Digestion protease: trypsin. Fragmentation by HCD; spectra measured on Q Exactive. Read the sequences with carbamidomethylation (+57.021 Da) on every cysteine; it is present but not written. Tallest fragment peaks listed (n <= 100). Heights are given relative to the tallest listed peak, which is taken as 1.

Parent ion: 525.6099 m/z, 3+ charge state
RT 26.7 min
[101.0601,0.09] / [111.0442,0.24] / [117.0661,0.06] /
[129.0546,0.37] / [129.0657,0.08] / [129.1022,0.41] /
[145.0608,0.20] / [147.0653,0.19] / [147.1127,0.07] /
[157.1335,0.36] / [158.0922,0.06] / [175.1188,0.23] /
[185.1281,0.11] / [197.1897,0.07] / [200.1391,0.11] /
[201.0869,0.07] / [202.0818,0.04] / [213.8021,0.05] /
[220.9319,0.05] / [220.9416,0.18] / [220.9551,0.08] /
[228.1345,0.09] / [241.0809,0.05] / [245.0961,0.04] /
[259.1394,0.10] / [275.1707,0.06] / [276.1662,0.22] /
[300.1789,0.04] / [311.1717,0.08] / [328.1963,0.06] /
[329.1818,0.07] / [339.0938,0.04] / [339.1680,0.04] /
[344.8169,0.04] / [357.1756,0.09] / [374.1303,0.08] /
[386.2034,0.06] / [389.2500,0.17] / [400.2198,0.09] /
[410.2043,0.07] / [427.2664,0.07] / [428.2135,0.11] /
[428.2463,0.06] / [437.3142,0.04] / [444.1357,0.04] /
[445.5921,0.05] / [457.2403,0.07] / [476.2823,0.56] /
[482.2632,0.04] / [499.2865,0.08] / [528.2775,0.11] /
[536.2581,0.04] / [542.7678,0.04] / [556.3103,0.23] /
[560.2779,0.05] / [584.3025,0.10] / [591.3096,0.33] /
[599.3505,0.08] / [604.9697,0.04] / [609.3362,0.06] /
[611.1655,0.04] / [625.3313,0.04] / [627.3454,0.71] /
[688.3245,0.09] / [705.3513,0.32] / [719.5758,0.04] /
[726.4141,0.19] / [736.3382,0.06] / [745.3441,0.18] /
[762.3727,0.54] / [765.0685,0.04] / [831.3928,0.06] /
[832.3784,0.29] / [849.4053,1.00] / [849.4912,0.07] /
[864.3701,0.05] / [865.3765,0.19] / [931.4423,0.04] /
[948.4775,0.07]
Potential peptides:
* AKEAVGAVSGNDSLTR 99%
PTMs: none | Molecular formula: C64H111N21O25 | Bond coverage: 14 of 15 | Neutral mass: 1573.808 Da | Stretches of unproven order: A1-K2
Peak labels:
117.07 internal-SG-CO
129.07 internal-GA
145.06 internal-SG
158.09 y1-NH3
175.12 y1
200.14 b2
201.09 internal-EA
228.13 internal-AVG
259.14 y2-NH3
276.17 y2
311.17 b3-H2O
329.18 b3
357.18 internal-EAVG
374.13 internal-SGND
389.25 y3
400.22 b4
476.28 y4
482.26 b5-NH3
499.29 b5
556.31 b6
591.31 y5
599.35 a7
609.34 b7-H2O
627.35 b7
688.32 y6-NH3
705.35 y6
726.41 b8
745.34 y7-NH3
762.37 y7
831.39 y8-H2O
832.38 y8-NH3
849.41 y8
931.44 y9-NH3
948.48 y9